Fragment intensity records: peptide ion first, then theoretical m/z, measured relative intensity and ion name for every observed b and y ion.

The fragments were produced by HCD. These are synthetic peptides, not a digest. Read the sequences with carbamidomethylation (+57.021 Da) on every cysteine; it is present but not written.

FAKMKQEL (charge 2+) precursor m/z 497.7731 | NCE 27
132.102 28 y1
219.113 43 b2
261.145 8 y2
347.208 12 b3
367.705 11 b6^2+
388.720 100 y6^2+
424.239 62 y7^2+
432.226 72 b7^2+
478.248 16 b4
517.298 15 y4
606.343 14 b5
648.339 57 y5
734.402 26 b6
776.433 95 y6
847.471 34 y7
863.444 18 b7

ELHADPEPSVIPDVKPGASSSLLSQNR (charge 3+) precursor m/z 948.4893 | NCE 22
175.119 5 y1
380.193 40 b3
451.230 33 b4
504.252 6 y4
538.256 7 b10^2+
566.257 97 b5
594.798 5 b11^2+
608.818 39 y12^2+
617.337 3 y5
672.865 23 y13^2+
700.838 3 b13^2+
722.399 80 y14^2+
750.372 8 b14^2+
792.352 18 b7
814.420 8 b15^2+
817.453 5 y7
828.439 60 y16^2+
862.946 5 b16^2+
884.981 14 y17^2+
891.457 5 b17^2+
904.485 6 y8
991.517 7 y9
1026.558 32 y20^2+
1057.524 6 b21^2+
1075.505 14 b10
1119.575 4 y11
1139.605 100 y22^2+
1170.608 9 b23^2+
1188.589 45 b11
1197.119 30 y23^2+
1216.628 81 y12
1232.638 21 y24^2+
1301.167 4 y25^2+
1344.723 4 y13
1357.709 6 y26^2+
1400.669 21 b13
1499.738 11 b14
1655.871 8 y16

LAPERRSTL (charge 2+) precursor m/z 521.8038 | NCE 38
132.102 2 y1
185.128 9 b2
233.150 1 y2
316.696 15 y5^2+
362.217 3 b6^2+
405.733 2 b7^2+
429.743 15 y7^2+
456.257 5 b8^2+
465.262 100 y8^2+
476.283 2 y4
632.384 2 y5
858.479 4 y7
929.516 1 y8

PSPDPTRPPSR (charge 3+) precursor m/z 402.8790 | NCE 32
175.119 13 y1
185.092 16 b2
397.172 2 b4
405.733 100 y7^2+
456.257 7 y4
463.246 7 y8^2+
473.243 2 b9^2+
511.773 51 y9^2+
555.289 35 y10^2+

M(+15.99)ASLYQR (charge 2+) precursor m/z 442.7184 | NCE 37
175.119 66 y1
219.080 62 b2
303.178 36 y2
306.112 8 b3
466.241 100 y3
579.325 49 y4
666.357 74 y5
737.394 32 y6

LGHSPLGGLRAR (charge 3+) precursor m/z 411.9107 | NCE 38
171.113 4 b2
175.119 19 y1
198.106 1 b4^2+
246.156 8 y2
286.685 2 y5^2+
308.172 12 b3
315.196 8 y6^2+
371.738 14 y7^2+
395.204 3 b4
402.257 3 y3
420.264 100 y8^2+
463.780 91 y9^2+
532.310 2 y10^2+
560.820 7 y11^2+
572.363 2 y5
629.384 23 y6
742.468 13 y7
839.521 8 y8
926.553 3 y9

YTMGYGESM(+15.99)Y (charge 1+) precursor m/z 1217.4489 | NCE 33
182.081 10 y1
265.118 97 b2
329.117 100 y2
416.149 90 y3
453.180 60 b4
602.213 20 y5
673.265 12 b6
765.276 14 y6
802.308 11 b7
822.297 12 y7
889.340 19 b8

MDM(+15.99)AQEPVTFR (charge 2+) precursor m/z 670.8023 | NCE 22
175.119 9 y1
247.075 7 b2
322.187 12 y2
394.110 36 b3
423.235 25 y3
438.732 1 y7^2+
465.147 21 b4
522.303 3 y4
547.769 42 y9^2+
593.206 26 b5
605.282 20 y10^2+
619.356 100 y5
722.248 38 b6
748.399 63 y6
876.457 50 y7
918.370 10 b8
947.495 47 y8
1019.417 5 b9
1094.530 5 y9
1166.486 4 b10
1209.557 5 y10

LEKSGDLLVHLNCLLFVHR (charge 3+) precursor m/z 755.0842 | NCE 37
175.119 100 y1
243.134 23 b2
312.178 26 y2
558.315 37 y4
654.853 43 y10^2+
671.399 39 y5
704.388 23 y11^2+
760.930 20 y12^2+
944.513 28 y7
947.012 24 y16^2+
955.546 23 b9
1011.059 28 y17^2+
1058.556 84 y8
1171.641 87 y9
1308.699 91 y10
1407.768 39 y11